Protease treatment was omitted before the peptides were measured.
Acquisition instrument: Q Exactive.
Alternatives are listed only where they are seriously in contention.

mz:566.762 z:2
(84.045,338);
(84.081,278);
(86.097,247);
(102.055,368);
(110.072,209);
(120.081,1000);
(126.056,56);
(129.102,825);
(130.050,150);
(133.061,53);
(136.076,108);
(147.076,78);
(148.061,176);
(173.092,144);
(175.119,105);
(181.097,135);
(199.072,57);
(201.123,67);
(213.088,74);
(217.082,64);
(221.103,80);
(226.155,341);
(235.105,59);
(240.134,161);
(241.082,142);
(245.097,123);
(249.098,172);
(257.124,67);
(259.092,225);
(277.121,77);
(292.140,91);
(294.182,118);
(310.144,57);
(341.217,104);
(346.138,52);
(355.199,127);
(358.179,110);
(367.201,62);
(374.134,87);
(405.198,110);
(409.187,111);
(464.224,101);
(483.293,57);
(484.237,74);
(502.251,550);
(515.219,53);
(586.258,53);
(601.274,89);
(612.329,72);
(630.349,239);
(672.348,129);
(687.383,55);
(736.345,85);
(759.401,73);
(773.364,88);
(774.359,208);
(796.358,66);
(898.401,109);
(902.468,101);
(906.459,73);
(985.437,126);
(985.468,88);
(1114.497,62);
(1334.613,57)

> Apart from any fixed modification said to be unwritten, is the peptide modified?
Yes, it has cyclisation to pyroglutamate on the N-terminus.

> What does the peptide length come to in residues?
Peptide length = 9 residues.

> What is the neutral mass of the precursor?
1131.509 Da, calculated as (m/z − 1.00728) × 2.

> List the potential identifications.
(pyro)-QDFEKPKEE
Confidence in the match: 99%

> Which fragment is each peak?
mz,ion
84.045,a1+
84.081,Imm-K-NH3
102.055,Imm-E
120.081,Imm-F
130.050,y1-H2O+
148.061,y1+
199.072,a2+
259.092,y2-H2O+
346.138,a3+
355.199,internal-EKP
374.134,b3+
405.198,y3+
483.293,internal-EKPK
484.237,y4-H2O+
502.251,y4+
612.329,y5-H2O+
630.349,y5+
759.401,y6+
906.459,y7+
985.468,b8+

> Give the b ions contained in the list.
b3 and b8.